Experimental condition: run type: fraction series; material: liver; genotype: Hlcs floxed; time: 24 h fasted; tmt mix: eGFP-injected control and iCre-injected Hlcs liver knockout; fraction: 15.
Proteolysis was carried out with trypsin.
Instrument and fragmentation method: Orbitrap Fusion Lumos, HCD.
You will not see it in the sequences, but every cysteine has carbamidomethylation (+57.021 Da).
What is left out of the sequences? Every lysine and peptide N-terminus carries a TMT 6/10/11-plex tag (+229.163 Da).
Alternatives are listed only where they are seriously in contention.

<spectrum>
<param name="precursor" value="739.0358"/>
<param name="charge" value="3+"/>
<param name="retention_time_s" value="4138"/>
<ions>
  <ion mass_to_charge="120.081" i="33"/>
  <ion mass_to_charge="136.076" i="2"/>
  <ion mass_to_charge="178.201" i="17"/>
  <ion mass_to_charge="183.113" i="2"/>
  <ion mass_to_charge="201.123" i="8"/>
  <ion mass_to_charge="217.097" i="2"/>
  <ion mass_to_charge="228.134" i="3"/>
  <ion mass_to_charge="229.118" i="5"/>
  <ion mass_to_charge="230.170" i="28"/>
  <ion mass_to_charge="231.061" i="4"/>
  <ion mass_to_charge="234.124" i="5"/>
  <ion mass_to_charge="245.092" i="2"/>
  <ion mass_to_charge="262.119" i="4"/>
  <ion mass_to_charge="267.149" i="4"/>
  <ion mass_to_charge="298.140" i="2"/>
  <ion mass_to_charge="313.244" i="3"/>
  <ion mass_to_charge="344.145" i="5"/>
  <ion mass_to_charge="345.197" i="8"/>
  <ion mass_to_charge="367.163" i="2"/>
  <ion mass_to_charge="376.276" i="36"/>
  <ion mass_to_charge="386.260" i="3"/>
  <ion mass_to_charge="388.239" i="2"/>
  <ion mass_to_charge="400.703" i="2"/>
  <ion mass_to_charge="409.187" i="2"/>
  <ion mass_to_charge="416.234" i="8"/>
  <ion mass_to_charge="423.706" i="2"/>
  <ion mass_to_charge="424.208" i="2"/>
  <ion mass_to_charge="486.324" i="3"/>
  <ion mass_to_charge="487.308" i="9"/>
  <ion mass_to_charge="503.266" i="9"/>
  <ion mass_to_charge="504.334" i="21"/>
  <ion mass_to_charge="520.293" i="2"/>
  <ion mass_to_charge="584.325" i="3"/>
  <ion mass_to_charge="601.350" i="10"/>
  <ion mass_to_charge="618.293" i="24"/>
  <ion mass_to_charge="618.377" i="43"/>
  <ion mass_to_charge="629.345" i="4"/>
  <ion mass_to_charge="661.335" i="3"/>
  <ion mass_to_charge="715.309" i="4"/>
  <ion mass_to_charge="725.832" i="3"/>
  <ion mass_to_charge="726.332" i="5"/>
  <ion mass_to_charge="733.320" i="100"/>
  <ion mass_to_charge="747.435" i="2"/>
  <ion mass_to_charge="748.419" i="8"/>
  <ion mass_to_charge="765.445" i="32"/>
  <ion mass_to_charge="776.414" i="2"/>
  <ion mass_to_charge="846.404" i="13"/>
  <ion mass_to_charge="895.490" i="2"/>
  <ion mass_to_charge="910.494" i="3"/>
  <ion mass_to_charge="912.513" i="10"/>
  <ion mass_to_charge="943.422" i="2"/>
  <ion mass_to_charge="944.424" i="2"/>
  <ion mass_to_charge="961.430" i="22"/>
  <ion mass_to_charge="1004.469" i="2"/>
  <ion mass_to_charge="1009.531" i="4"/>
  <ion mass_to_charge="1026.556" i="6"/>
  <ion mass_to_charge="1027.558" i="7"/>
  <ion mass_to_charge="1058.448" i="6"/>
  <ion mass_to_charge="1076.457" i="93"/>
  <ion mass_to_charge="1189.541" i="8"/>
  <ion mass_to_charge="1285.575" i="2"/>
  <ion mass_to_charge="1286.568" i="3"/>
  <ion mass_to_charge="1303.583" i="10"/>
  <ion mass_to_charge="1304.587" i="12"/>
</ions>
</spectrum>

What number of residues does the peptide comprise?
15 amino acid residues.

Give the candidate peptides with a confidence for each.
1. DASDDLDDLNFFNQK | 99%

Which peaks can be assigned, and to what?
F immonium: 120.081
int DL-CO: 201.123
int LN: 228.134
int DL: 229.118
tag ion: 230.170
int DD: 231.061
int NF-CO: 234.124
int NF: 262.119
int DDL: 344.145
b1+: 345.197
y1+: 376.276
a2+: 388.239
int NFF: 409.187
b2+: 416.234
y2-H2O+: 486.324
y2-NH3+: 487.308
b3+: 503.266
y2+: 504.334
y3-NH3+: 601.350
b4+: 618.293
y3+: 618.377
b5-H2O+: 715.309
b5+: 733.320
y4-H2O+: 747.435
y4-NH3+: 748.419
y4+: 765.445
b6+: 846.404
y5-NH3+: 895.490
y5+: 912.513
b7-H2O+: 943.422
b7-H2O+ M+1: 944.424
b7+: 961.430
y6-NH3+: 1009.531
y6+: 1026.556
y6+ M+1: 1027.558
b8-H2O+: 1058.448
b8+: 1076.457
b9+: 1189.541
b10-H2O+: 1285.575
b10-NH3+: 1286.568
b10+: 1303.583
b10+ M+1: 1304.587

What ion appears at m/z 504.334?
Peak m/z 504.334 -> y2+: the last 2 residues (QK), charge 1+.